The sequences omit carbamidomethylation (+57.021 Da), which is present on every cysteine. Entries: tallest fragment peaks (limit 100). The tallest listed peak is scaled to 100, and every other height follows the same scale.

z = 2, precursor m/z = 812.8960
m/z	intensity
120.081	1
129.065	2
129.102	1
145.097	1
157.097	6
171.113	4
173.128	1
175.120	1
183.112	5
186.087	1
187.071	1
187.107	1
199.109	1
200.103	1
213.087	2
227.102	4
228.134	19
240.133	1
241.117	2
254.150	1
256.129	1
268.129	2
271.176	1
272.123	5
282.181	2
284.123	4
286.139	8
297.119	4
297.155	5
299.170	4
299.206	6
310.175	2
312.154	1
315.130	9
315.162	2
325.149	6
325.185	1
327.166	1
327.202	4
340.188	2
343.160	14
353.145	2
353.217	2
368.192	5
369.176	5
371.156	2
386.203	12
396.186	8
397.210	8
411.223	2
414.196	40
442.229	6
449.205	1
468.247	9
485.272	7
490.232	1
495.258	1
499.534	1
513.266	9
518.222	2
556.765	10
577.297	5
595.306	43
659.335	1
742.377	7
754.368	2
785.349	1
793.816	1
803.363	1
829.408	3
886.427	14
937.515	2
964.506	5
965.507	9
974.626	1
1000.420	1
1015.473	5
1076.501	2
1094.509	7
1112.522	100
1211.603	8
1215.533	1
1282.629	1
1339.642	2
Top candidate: ADVGAVPEGSFPSTYK (0.99)
Formula: C73H109N17O25; Calculated monoisotopic mass: 1623.7781 Da; Precursor mass error: -0.4 ppm; Matched intensity: 75%; Backbone bonds with an ion: 12 of 15; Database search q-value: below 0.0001; From protein: Protein Shroom2 (Shroom2, A2ALU4); Residues: 687-702; Observed mass: 1623.777 Da; Residues the ladder does not order: A1-D2, P12-S13, Y15-K16
Fragment assignments:
120.081: imm F
129.065: GA internal
129.102: y1-H2O+
157.097: VG internal
171.113: AV internal
187.071: b2+
199.109: PE-CO internal
227.102: PE internal
228.134: VGA internal
268.129: b3-H2O+
272.123: DVG internal
284.123: PEG internal
286.139: b3+
310.175: y2+
325.149: b4-H2O+
325.185: GAVP internal
327.202: VGAV internal
343.160: b4+
371.156: PEGS internal
386.203: a5+
396.186: b5-H2O+
397.210: AVPE internal
411.223: y3+
414.196: b5+
449.205: PSTY internal
485.272: a6+
495.258: b6-H2O+
513.266: b6+
518.222: PEGSF internal
556.765: y10++
577.297: y5-H2O+
595.306: y5+
742.377: y6+
829.408: y7+
886.427: y8+
1015.473: y9+
1094.509: y10-H2O+
1112.522: y10+
1282.629: y12+
1339.642: y13+

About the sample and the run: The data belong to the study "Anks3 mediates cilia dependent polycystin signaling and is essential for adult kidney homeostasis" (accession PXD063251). The material is from Mus musculus. Conditions of this sample: strain: Pkd1 flox/flox; Pax8rtTA; TetOCre; material: primary kidney cell culture; extract: anti-Anks3 immunoprecipitate, 75 kDa gel band. Peptides were produced with trypsin as the protease. Instrument for these spectra: Q Exactive Plus.